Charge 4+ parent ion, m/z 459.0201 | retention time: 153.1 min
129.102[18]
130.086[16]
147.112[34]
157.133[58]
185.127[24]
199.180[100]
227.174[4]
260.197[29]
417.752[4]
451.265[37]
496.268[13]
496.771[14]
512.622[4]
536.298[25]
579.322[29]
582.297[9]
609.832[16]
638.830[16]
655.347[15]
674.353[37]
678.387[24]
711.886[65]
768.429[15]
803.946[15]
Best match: LIALIVRGDHELNEIK, very likely
Chemical formula: C82H141N23O24
Calculated monoisotopic mass: 1832.0520 Da
Backbone bonds with an ion: 6 of 15
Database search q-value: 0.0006
Source protein: Proline--tRNA ligase (proS, Q88NK2)
Position in protein: 291-306
Organism: Pseudomonas putida
Order not shown by the fragments: V6-E14
Labelled peaks:
129.102: y1-H2O
130.086: y1-NH3
147.112: y1
157.133: internal IA-CO
185.127: internal IA
199.180: a2
227.174: b2
260.197: y2
512.622: y13³⁺
536.298: y14³⁺
655.347: y11²⁺
711.886: y12²⁺
768.429: y13²⁺
803.946: y14²⁺

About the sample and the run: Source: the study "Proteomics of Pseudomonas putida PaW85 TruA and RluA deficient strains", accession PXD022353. The sample was sourced from Pseudomonas putida KT2440. The sample: strain: PaW85 (KT2440 isogenic); material: whole cells; genotype: truA deletion; medium: M9 glucose + casamino acids; time: mid-log phase. Digestion enzyme: trypsin. MS/MS acquired on LTQ Orbitrap XL.